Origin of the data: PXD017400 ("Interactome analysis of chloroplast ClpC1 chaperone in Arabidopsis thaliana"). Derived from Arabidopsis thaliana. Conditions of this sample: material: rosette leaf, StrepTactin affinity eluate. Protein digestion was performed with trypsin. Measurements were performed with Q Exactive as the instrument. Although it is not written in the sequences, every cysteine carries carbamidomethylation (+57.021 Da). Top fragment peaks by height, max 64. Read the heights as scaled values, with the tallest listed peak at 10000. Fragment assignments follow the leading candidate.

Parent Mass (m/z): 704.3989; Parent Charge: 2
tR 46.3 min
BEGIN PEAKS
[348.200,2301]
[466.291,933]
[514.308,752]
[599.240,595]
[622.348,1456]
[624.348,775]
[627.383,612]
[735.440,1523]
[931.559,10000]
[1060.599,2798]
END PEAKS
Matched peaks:
ion	m/z
y9^2+	466.291
y6	622.348
int PVIGFL	627.383
y7	735.440
y9	931.559
y10	1060.599
Peptide candidates:
1) SFLEPVIGFLASK [90%]
PTMs: none
Formula: C68H106N14O18
Mass error: +1.6 ppm
Explained intensity: 80%
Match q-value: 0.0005
Precursor neutral mass: 1406.783 Da